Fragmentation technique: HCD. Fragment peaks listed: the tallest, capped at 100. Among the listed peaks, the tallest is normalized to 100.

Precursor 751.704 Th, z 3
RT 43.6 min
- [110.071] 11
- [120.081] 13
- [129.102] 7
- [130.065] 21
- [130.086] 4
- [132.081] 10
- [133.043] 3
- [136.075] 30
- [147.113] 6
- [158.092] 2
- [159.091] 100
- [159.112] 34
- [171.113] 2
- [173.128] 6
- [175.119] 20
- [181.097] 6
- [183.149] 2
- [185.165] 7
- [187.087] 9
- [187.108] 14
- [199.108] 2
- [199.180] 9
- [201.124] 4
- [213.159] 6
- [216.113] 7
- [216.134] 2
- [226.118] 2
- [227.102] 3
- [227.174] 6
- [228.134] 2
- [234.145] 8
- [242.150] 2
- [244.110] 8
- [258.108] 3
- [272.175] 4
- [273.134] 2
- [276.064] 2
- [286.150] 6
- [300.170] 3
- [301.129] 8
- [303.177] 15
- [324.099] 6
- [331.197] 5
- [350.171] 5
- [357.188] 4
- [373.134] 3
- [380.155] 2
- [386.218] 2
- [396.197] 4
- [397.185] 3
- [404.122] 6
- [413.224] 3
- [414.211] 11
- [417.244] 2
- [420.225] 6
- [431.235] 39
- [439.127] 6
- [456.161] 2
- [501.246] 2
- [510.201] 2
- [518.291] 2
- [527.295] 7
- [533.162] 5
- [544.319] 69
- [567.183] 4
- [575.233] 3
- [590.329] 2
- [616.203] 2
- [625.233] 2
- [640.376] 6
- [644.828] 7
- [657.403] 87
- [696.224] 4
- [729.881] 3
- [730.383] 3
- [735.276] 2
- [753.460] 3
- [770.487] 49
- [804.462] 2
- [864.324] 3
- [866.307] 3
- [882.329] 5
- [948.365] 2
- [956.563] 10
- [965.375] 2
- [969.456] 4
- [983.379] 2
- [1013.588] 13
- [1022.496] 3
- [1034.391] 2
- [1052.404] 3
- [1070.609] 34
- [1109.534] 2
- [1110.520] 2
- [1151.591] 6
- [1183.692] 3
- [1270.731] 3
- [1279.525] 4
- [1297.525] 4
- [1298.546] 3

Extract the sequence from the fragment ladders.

A neutral mass of 2252.090 Da follows from the precursor at m/z 751.704 with charge 3+.

y-ion ladder, read starting at the C-terminus, from H2O plus a proton (19.018):
y1 175.119: +156.101 = R
y2 303.177: +128.058 = Q
y3 431.235: +128.058 = Q
y4 544.319: +113.084 = L/I
y5 657.403: +113.084 = L/I
y6 770.487: +113.084 = L/I
y7 956.563: +186.076 = W
y8 1013.588: +57.025 = G
y9 1070.609: +57.021 = G
y10 1183.692: +113.083 = L/I
y11 1270.731: +87.039 = S
How far from the last y ion to MH+? 982.37 = a gap, not read here

Reading the b ions from the N-terminus, with a proton (1.007) as the start:
b2 187.108: +186.101 = a gap (could be S + V, in either order)
b3 350.171: +163.063 = Y
b4 510.201: +160.030 = C(+57.02)
b5 625.233: +115.032 = D
b7 882.329: +257.096 = a gap (could be C(+57.02) + P, or E + Q, in either order)
b8 983.379: +101.050 = T
b? 1297.525: +314.146 = a gap (could be Q + W, in either order)

Reading, N- to C-terminus: <gap 186.101>YC[Carbamidomethyl]D<gap 257.096>TSLGGWLLLQQR (unresolved stretches are given as masses). Mass does not tell L from I, so L stands for either.

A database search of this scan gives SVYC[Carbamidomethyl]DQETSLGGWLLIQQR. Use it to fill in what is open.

Gap 186.101 -> SV (186.100)
Gap 257.096 -> QE (257.101)
The peptide's calculated mass is 2252.090 Da.

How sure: 99%
Matched peaks: y(1) at 175.119, y(2) at 303.177, y(3) at 431.235, y(4) at 544.319, y(5) at 657.403, y(6) at 770.487, y(7) at 956.563, y(8) at 1013.588, y(9) at 1070.609, y(10) at 1183.692, y(11) at 1270.731, b(2) at 187.108, b(3) at 350.171, b(4) at 510.201, b(5) at 625.233, b(7) at 882.329, b(8) at 983.379, b(12) at 1297.525, y(1)-NH3 at 158.092, y(2)-NH3 at 286.150, y(3)-H2O at 413.224, y(3)-NH3 at 414.211, y(4)-NH3 at 527.295, y(5)-NH3 at 640.376, y(6)-NH3 at 753.460, b(6)-H2O at 735.276, b(7)-H2O at 864.324, b(9)-H2O at 1052.404, b(12)-H2O at 1279.525, a(2) at 159.112, internal LG at 171.113, internal SL-CO at 173.128, internal LL-CO at 199.180, internal SL at 201.124, internal LL at 227.174, internal LGG at 228.134, internal IQ at 242.150, internal QE at 258.108, internal WL-CO at 272.175, internal C[Carbamidomethyl]D at 276.064, internal WL at 300.170, internal GGW at 301.129, internal YC[Carbamidomethyl] at 324.099, internal DQE at 373.134, internal C[Carbamidomethyl]DQ at 404.122, internal YC[Carbamidomethyl]D at 439.127, internal C[Carbamidomethyl]DQE at 533.162, internal YC[Carbamidomethyl]DQ at 567.183, C(cam) immonium at 133.043, Y immonium at 136.075, W immonium at 159.091